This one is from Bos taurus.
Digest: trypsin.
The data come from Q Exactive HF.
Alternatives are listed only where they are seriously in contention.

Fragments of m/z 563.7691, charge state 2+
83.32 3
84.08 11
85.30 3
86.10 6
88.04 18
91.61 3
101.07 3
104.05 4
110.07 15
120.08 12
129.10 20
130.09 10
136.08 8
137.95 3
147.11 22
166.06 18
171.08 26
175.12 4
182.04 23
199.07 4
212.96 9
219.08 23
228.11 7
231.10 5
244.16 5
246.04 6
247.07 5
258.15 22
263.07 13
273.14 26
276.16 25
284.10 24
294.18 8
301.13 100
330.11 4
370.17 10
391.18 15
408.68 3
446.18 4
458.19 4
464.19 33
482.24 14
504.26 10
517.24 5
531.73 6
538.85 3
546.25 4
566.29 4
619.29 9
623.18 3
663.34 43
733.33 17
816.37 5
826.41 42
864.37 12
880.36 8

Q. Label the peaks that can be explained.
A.
mz,ion
147.11,y1
294.18,y2
566.29,y5
663.34,y6
826.41,y7
482.24,y8++
301.13,b2
464.19,b3
129.10,y1-H2O
130.09,y1-NH3
273.14,a2
370.17,PSNA internal
517.24,PSNAF internal
84.08,imm K-NH3
110.07,imm H
120.08,imm F
136.08,imm Y

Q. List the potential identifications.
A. YHYPSNAFK, 99%
Likely co-fragmented peptide: DM[Oxidation]MNDIDEK (2+), giving b2 263.07, y2 276.16, y3 391.18, y4 504.26, y5 619.29, b5 623.18, y6 733.33, y7 864.37